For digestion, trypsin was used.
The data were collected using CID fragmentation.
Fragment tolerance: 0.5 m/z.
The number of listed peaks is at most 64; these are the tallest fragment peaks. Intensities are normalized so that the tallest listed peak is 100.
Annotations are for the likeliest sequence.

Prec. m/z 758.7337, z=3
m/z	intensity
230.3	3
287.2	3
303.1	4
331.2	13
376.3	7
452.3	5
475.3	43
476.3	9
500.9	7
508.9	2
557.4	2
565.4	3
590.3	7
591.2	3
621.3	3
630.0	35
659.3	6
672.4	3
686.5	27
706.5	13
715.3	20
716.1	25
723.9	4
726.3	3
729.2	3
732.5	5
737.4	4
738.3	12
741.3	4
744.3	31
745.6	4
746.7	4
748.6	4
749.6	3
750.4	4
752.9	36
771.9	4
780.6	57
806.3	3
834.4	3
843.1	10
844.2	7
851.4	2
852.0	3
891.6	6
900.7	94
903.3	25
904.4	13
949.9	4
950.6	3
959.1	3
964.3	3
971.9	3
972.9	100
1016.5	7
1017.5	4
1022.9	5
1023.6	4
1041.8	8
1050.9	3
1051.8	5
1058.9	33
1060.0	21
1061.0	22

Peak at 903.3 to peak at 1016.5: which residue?
The residue mass of leucine or isoleucine (L/I) is 113.1, which matches the gap of 113.2.

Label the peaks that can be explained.
376.3 [y1 +K(+229.16)], 475.3 [y2 +V], 590.3 [y3 +D], 806.3 [y5 +SE], 903.3 [y6 +P], 1016.5 [y7 +I], 716.1 [y10^2 +REE], 780.6 [y11^2 +E], 972.9 [y15^2], 331.2 [b1 +(+229.16)-T], 715.3 [b5], 630.0 [b9^2], 686.5 [b10^2 +I], 843.1 [b13^2 +PSE], 900.7 [b14^2 +D], 949.9 [b15^2 +V], 303.1 [a1], 752.9 [precursor-H2O^3], 476.3 [y2 isotope], 591.2 [y3 isotope], 904.4 [y6 isotope], 1017.5 [y7 isotope]

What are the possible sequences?
(+229.16)-TPGTEEREEIPSEDVK(+229.16) - 99%

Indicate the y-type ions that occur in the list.
y1, y2, y3, y5, y6, y7, y10, y11 and y15.

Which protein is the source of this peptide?
Protein O-mannosyl-transferase TMTC3 (Tmtc3, Q8BRH0), residues 839 to 854.

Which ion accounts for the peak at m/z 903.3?
The peak at m/z 903.3 comes from y6, that is, the last 6 residues (PSEDVK), charge 1+.

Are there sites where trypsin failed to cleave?
1 missed, following R7.